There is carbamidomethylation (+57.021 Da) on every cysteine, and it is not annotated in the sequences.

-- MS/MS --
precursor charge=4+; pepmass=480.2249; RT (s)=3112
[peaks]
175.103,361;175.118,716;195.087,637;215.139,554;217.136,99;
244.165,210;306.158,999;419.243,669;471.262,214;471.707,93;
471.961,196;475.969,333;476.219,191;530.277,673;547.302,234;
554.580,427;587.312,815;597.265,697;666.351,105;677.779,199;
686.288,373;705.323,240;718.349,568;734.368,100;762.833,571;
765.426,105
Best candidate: KAGHDNYRPCGDQLMR
Match probability: 0.99
PTMs: only the fixed ones | Formula: C78H124N28O25S2 | Calculated monoisotopic mass: 1916.8734 Da | Error: -1.5 ppm | Bonds covered: 8 of 15 | Protein match: DUF1456 family protein (PP_1190, Q88NL7) | Measured neutral mass: 1916.870 Da
Matched peaks:
- y1, 175.118
- y2, 306.158
- y3, 419.243
- y4, 547.302
- y11++, 705.323
- y12++, 762.833
- y13+++, 554.580
- y15+++, 597.265
- b12++, 686.288
- y4-NH3, 530.277
- b12-NH3++, 677.779
- precursor-NH3++++, 475.969
- internal GH, 195.087
- precursor-NH3++++ 13C, 476.219

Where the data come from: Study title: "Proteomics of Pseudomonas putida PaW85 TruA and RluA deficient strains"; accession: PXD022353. The sample was prepared from Pseudomonas putida KT2440. The digesting enzyme was trypsin. The spectra were recorded on LTQ Orbitrap XL.